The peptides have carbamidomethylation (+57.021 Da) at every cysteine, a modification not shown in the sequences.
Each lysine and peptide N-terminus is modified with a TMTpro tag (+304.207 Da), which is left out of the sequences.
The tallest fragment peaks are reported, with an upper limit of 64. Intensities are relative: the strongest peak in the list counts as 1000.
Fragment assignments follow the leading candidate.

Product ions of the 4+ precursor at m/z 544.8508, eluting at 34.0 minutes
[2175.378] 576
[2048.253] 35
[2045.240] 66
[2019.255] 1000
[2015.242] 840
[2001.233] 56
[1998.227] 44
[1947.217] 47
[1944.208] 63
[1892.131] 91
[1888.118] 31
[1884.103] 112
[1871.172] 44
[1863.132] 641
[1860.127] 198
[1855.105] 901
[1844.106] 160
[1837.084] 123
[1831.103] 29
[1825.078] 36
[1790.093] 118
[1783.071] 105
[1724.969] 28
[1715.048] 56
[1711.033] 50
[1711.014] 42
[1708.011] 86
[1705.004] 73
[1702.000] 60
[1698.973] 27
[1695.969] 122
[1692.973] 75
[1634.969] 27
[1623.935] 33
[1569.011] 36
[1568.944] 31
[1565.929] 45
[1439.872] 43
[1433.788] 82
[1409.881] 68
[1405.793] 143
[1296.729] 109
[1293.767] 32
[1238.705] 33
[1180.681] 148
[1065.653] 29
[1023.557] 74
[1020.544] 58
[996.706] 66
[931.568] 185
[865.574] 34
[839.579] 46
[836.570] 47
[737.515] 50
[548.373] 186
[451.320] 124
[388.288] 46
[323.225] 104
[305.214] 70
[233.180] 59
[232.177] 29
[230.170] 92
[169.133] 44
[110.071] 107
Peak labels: 305.214 is tag ion | 451.320 is y1 | 737.515 is b1 | 865.574 is b2 | 996.706 is y3 | 1065.653 is b4 | 1180.681 is b5 | 1293.767 is b6 | 1439.872 is y7
Possible peptides:
1) KQAEDIKK | 90%
Modifications: only the fixed ones
Elemental formula: C73[13C]28H174N16[15N]8O26
Mass error: +0.4 ppm
Share of listed intensity explained: 7%
Protein: calcium/calmodulin-dependent protein kinase (Camk1d, A6JLY7)
Taxon: Rattus norvegicus
Neutral mass: 2175.374 Da
Order not shown by the fragments: A3-E4

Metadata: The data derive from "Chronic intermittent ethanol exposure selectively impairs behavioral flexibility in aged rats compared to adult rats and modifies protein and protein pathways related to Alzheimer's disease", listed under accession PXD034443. The sample material stems from Rattus norvegicus. The sample: material: hippocampus; time: aged (70 weeks old at start); tmt mix: ethanol gavage and water gavage rats; fraction: 12. The peptides come from proteins digested with trypsin. Instrument of acquisition: Q Exactive HF.